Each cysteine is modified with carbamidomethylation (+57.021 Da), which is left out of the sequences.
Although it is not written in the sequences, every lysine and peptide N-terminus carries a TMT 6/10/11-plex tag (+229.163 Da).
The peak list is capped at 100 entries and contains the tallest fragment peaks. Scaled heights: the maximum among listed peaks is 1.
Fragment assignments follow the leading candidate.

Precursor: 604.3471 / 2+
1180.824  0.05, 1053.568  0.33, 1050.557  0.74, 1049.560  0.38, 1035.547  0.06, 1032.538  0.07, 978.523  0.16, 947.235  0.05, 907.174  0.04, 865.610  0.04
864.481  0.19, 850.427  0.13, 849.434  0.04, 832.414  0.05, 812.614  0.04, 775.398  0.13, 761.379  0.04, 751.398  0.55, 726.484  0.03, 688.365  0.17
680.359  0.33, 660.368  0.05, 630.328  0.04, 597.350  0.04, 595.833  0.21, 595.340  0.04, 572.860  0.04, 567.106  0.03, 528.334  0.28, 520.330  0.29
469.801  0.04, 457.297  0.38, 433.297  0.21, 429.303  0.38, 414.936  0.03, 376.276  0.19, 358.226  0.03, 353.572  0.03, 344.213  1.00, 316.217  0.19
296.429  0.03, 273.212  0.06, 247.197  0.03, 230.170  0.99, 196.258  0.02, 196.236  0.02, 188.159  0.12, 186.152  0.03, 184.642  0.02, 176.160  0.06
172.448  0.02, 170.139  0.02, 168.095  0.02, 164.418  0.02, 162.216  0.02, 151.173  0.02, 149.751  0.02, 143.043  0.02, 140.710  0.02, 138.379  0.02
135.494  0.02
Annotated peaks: 230.170 (tag ion); 316.217 (a1); 344.213 (b1); 376.276 (y1); 429.303 (a2); 433.297 (y2); 457.297 (b2); 520.330 (y3); 528.334 (b3); 595.340 (precursor-H2O²⁺); 595.833 (precursor-NH3²⁺); 660.368 (a4); 680.359 (y4); 688.365 (b4); 751.398 (y5); 775.398 (b5); 832.414 (b6); 864.481 (y6)
Sequences that fit:
1. NIACSGK [very high, 99%]
Mods: only the fixed ones
Elemental formula: C45[13C]8H92N12[15N]2O15S
Calculated monoisotopic mass: 1206.6796 Da
Precursor error: +0.0 ppm
Explained intensity: 65%
Cleavages seen: 6 of 6
Protein: Glycogen phosphorylase, brain form (PYGB, P11216)
Residues: 805-811
Observed mass: 1206.680 Da

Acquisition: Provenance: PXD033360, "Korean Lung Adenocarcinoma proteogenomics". The biological material was derived from Homo sapiens. Sample details: material: lung tissue; clinical group: never-smoker lung adenocarcinoma without EGFR or ALK alteration; extract: tryptic peptides, high-pH reversed-phase fraction, global proteome; fraction: 8. The enzyme used for digestion was trypsin. Instrument and fragmentation method: Q Exactive, HCD.